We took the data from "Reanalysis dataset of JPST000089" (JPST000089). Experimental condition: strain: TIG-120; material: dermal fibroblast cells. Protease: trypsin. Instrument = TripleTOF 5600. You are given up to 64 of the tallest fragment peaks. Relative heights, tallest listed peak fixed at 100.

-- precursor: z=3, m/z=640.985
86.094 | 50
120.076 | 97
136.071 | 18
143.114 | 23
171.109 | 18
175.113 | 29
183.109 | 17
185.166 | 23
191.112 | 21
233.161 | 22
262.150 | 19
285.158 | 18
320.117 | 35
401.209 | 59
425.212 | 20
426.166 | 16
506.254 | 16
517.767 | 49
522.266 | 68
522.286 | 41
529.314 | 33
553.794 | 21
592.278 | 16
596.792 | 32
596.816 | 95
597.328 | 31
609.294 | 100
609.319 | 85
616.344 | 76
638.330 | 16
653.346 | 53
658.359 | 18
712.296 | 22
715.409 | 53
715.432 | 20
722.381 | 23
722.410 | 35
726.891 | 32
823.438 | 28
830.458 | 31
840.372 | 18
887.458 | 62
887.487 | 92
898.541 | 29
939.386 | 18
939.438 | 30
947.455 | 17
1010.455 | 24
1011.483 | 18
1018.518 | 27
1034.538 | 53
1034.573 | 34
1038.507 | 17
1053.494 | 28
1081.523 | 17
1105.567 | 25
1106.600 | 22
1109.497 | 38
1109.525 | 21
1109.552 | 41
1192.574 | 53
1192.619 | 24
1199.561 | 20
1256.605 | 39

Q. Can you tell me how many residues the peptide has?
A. It has 16 residues.

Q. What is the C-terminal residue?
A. Arginine, written R.

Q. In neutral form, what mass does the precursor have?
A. Taking the proton mass 1.00728 off the m/z and then multiplying by 3 gives 1919.933 Da.

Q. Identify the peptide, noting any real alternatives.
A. VLYDFVMDDTISPYSR (secure)

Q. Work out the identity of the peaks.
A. L/I immonium (86.094); y1 (175.113); a2 (185.166); y2 (262.150); y3 (425.212); y4 (522.266); y5-NH3 (592.278); y5 (609.294); b5 (638.330); y6 (722.381); y7 (823.438); y9 (1053.494); b10 (1199.561)

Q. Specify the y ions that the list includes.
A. y1, y2, y3, y4, y5, y6, y7 and y9.

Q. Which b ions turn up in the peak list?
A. b5 and b10.

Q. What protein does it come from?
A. Sphingolipid delta(4)-desaturase DES1 (DEGS1, O15121), residues 296 to 311.